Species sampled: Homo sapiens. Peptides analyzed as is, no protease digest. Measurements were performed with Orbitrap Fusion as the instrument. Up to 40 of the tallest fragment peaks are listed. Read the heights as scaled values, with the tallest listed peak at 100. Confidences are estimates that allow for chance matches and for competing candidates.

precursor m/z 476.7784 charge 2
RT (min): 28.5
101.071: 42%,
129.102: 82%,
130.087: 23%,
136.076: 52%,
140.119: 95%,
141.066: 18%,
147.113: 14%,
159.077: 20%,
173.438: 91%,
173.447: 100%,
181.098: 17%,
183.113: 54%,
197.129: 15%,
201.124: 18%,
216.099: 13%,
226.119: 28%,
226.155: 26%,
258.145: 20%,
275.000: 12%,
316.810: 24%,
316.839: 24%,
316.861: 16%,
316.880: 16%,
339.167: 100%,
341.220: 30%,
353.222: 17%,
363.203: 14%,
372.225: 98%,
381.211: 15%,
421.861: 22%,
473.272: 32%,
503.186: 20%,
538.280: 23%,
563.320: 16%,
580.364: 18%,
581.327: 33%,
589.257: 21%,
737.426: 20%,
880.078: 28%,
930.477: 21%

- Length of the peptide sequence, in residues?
  The peptide has 9 residues.

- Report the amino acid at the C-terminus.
  K (lysine).

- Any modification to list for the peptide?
  Negative.

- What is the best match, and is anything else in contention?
  KTAATVFSK
Confidence: 0.95

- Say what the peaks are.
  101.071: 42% [unknown],
129.102: 82% [y1-H2O],
130.087: 23% [y1-NH3],
136.076: 52% [unknown],
140.119: 95% [unknown],
141.066: 18% [unknown],
147.113: 14% [y1],
159.077: 20% [unknown],
173.438: 91% [unknown],
173.447: 100% [unknown],
181.098: 17% [unknown],
183.113: 54% [unknown],
197.129: 15% [unknown],
201.124: 18% [unknown],
216.099: 13% [unknown],
226.119: 28% [unknown],
226.155: 26% [unknown],
258.145: 20% [unknown],
275.000: 12% [unknown],
316.810: 24% [unknown],
316.839: 24% [unknown],
316.861: 16% [unknown],
316.880: 16% [unknown],
339.167: 100% [unknown],
341.220: 30% [unknown],
353.222: 17% [unknown],
363.203: 14% [y3-H2O],
372.225: 98% [b4],
381.211: 15% [y3],
421.861: 22% [unknown],
473.272: 32% [b5],
503.186: 20% [unknown],
538.280: 23% [unknown],
563.320: 16% [y5-H2O],
580.364: 18% [unknown],
581.327: 33% [y5],
589.257: 21% [unknown],
737.426: 20% [unknown],
880.078: 28% [unknown],
930.477: 21% [unknown]

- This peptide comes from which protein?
  Hyccin (HYCC1, Q9BYI3), residues 444 to 452.

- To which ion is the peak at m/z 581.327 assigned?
  The peak at m/z 581.327 comes from y5, that is, the last 5 residues (TVFSK), charge 1+.

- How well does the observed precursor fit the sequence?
  The calculated m/z equals 476.7767; accordingly, the error equals +3.5 ppm.

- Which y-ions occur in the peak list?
  y1, y3 and y5.